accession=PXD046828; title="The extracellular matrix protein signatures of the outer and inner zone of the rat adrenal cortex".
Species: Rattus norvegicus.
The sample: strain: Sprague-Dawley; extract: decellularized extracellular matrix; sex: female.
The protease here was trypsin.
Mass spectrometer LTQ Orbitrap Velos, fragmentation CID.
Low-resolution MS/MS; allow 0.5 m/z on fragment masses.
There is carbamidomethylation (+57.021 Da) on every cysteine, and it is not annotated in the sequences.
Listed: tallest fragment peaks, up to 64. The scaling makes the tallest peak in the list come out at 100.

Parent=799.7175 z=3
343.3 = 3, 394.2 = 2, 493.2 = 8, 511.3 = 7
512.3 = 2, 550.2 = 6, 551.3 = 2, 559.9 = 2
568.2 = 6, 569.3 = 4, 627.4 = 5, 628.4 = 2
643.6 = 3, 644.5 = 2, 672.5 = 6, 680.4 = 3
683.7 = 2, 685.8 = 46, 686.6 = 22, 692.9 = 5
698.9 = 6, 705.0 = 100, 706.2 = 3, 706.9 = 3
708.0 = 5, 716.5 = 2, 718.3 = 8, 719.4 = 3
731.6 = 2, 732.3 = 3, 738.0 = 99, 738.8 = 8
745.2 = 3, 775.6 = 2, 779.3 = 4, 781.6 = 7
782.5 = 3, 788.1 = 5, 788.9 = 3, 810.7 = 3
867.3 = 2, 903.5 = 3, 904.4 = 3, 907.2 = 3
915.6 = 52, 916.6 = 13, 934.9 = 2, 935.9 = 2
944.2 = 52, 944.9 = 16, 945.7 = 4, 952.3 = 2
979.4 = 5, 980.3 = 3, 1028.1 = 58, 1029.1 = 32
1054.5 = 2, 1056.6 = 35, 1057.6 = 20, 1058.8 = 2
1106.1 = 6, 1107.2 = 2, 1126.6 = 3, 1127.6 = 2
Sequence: unassigned
Precursor neutral mass: 2396.131 Da